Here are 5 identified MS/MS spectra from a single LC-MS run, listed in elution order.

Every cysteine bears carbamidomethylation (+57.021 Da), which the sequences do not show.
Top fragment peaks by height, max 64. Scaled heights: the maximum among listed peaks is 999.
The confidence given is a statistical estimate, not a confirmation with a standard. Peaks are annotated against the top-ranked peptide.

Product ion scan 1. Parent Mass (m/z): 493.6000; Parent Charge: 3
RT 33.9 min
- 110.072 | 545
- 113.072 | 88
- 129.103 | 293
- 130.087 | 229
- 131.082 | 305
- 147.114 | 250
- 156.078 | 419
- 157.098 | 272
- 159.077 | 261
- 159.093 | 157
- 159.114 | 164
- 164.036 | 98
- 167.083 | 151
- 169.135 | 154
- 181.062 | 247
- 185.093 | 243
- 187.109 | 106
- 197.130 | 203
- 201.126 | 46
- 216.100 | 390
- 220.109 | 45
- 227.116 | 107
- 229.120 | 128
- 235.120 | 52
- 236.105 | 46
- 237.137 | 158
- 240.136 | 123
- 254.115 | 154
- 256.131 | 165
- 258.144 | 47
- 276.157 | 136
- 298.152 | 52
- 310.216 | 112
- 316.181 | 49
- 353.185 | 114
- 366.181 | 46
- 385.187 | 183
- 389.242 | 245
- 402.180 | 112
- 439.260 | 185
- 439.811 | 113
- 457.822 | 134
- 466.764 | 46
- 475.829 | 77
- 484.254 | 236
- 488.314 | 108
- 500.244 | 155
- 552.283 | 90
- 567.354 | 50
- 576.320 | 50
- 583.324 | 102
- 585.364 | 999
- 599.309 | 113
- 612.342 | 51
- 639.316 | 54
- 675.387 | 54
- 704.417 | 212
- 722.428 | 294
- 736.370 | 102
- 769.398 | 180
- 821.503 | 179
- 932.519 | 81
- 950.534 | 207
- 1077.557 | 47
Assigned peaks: 147.11 [y1 +K], 276.16 [y2 +E], 389.24 [y3 +L], 488.31 [y4 +V], 585.36 [y5 +P], 722.43 [y6 +H], 950.53 [y8 +EV], 612.34 [y11²⁺ +SSV], 159.08 [b2 +AS], 256.13 [b3 +P], 129.10 [y1-H2O], 130.09 [y1-NH3], 258.14 [y2-H2O], 567.35 [y5-H2O], 704.42 [y6-H2O], 932.52 [y8-H2O], 466.76 [y8-H2O²⁺], 131.08 [a2], 157.10 [int. SP-CO], 159.11 [int. SV-CO], 167.08 [int. SP-H2O], 169.14 [int. PV-CO], 185.09 [int. SP], 187.11 [int. SV], 197.13 [int. PV], 201.13 [int. VE-CO], 229.12 [int. VE], 235.12 [int. HP], 237.14 [int. VH], 310.22 [int. PVL], 366.18 [int. EVH], 439.26 [int. PVLE], 599.31 [int. PSSVEV], 110.07 [imm. H]
Plausible peptides:
- ASPSSVEVHPVLEK, probability 90%
Mods: none; Monoisotopic mass: 1477.7777 Da

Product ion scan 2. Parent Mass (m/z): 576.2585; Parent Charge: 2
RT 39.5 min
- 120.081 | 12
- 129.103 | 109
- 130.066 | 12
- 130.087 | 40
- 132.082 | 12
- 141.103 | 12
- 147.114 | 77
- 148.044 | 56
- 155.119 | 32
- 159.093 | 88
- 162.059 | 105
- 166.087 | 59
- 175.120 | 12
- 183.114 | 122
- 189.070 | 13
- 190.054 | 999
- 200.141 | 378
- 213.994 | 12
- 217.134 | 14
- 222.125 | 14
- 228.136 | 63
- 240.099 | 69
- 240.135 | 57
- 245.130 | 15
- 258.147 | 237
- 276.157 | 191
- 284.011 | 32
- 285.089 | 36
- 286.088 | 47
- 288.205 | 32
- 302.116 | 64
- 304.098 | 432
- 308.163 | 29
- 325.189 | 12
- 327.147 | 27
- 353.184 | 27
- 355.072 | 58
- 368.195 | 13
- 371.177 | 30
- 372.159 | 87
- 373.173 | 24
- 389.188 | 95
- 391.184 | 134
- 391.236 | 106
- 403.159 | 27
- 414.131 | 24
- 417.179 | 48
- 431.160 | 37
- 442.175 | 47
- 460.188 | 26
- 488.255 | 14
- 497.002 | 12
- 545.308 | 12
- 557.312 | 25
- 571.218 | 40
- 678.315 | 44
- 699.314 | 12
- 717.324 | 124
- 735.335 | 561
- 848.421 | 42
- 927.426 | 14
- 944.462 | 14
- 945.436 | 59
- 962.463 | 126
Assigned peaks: 147.11 [y1 +K], 276.16 [y2 +E], 391.18 [y3 +D], 678.32 [y5 +TW], 735.34 [y6 +G], 848.42 [y7 +I], 962.46 [y8 +N], 190.05 [b1 +(+42.01)-M(+15.99)], 304.10 [b2 +N], 417.18 [b3 +I], 129.10 [y1-H2O], 130.09 [y1-NH3], 258.15 [y2-H2O], 373.17 [y3-H2O], 717.32 [y6-H2O], 944.46 [y8-H2O], 945.44 [y8-NH3], 240.10 [b2-CH4SO], 286.09 [b2-H2O], 353.18 [b3-CH4SO], 162.06 [a1], 389.19 [a3], 200.14 [int. NI-CO], 228.14 [int. NI], 302.12 [int. WD], 431.16 [int. WDE], 460.19 [int. GTWD], 159.09 [imm. W]
Plausible peptides:
- (+42.01)-M(+15.99)NIGTWDEK, probability 99%
Mods: acetylation on the N-terminus and oxidation on M1; Monoisotopic mass: 1150.4965 Da

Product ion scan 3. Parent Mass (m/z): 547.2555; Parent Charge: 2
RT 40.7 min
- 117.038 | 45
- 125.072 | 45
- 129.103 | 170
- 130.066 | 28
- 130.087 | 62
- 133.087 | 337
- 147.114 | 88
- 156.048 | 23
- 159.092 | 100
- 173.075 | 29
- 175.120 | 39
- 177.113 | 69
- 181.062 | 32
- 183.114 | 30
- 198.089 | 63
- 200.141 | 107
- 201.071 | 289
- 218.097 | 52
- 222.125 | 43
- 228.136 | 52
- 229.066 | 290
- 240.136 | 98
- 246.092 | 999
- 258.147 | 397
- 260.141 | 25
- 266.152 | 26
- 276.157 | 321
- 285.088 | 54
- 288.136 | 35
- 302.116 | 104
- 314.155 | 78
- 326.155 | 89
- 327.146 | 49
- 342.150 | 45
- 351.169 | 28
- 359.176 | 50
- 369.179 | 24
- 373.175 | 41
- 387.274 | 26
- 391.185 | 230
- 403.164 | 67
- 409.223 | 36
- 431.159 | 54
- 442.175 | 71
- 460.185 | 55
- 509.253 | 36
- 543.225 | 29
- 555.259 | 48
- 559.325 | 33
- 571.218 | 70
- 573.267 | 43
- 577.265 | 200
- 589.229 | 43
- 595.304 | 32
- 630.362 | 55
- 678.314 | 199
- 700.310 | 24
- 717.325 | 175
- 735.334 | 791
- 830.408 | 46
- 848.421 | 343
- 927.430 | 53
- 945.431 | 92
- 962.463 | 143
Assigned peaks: 147.11 [y1 +K], 276.16 [y2 +E], 391.19 [y3 +D], 577.27 [y4 +W], 678.31 [y5 +T], 735.33 [y6 +G], 848.42 [y7 +I], 962.46 [y8 +N], 246.09 [b2 +MN], 359.18 [b3 +I], 129.10 [y1-H2O], 130.09 [y1-NH3], 258.15 [y2-H2O], 373.18 [y3-H2O], 717.33 [y6-H2O], 830.41 [y7-H2O], 945.43 [y8-NH3], 229.07 [b2-NH3], 342.15 [b3-NH3], 218.10 [a2], 200.14 [int. NI-CO], 228.14 [int. NI], 260.14 [int. TW-CO], 288.14 [int. TW], 302.12 [int. WD], 403.16 [int. TWD], 431.16 [int. WDE], 460.19 [int. GTWD], 159.09 [imm. W]
Plausible peptides:
- MNIGTWDEK, probability 99%
Mods: none; Monoisotopic mass: 1092.4910 Da

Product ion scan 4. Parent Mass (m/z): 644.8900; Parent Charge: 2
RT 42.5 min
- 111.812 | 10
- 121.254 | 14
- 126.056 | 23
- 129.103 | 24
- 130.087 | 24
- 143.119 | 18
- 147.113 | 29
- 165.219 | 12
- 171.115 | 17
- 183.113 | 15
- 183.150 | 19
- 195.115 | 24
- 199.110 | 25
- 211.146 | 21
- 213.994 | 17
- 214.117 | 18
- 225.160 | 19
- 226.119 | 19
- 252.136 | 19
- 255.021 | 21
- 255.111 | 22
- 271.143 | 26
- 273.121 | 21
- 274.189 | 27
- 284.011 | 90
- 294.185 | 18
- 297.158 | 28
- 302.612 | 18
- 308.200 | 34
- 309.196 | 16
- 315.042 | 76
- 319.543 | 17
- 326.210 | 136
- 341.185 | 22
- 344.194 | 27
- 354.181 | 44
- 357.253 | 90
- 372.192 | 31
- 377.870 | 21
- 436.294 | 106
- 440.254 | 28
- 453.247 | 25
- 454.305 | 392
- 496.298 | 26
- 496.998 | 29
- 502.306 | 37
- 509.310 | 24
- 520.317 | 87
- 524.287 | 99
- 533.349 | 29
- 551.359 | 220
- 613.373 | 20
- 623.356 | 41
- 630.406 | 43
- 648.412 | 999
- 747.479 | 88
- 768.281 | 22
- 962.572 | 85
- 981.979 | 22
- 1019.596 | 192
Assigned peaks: 147.11 [y1 +K], 357.25 [y3 +PI], 454.31 [y4 +P], 551.36 [y5 +P], 648.41 [y6 +P], 747.48 [y7 +V], 962.57 [y10 +GSA], 1019.60 [y11 +G], 130.09 [y1-NH3], 436.29 [y4-H2O], 309.20 [b4-H2O], 453.25 [b6-H2O], 524.29 [b7-H2O], 623.36 [b8-H2O], 129.10 [a2], 143.12 [int. GI-CO], 171.12 [int. GI], 183.15 [int. PI-CO], 195.12 [int. PP], 211.15 [int. PI], 273.12 [int. GGSA], 294.19 [int. VPP], 308.20 [int. PPI], 502.31 [int. PPPPI]
Plausible peptides:
- VGIGGSAVPPPPIK, probability 99%
Mods: none; Monoisotopic mass: 1287.7551 Da

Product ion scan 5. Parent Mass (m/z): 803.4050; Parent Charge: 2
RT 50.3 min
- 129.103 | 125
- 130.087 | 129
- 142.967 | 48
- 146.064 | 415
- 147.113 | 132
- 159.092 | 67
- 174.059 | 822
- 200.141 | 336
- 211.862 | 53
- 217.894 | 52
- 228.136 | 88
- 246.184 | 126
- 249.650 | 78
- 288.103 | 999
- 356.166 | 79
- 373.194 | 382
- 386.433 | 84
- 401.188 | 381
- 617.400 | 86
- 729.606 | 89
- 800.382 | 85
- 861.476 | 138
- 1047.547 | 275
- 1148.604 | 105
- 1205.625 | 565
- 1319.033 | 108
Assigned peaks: 147.11 [y1 +K], 246.18 [y2 +V], 617.40 [y6], 861.48 [y8 +DE], 1047.55 [y9 +W], 1148.60 [y10 +T], 1205.63 [y11 +G], 174.06 [b1 +(+42.01)-M], 288.10 [b2 +N], 401.19 [b3 +I], 129.10 [y1-H2O], 130.09 [y1-NH3], 146.06 [a1], 373.19 [a3], 200.14 [int. NI-CO], 228.14 [int. NI], 159.09 [imm. W]
Plausible peptides:
- (+42.01)-MNIGTWDEKGSVVK, probability 99%
Mods: acetylation on the N-terminus; Monoisotopic mass: 1604.7868 Da

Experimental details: Taxonomy: Homo sapiens. Fragmentation used: HCD.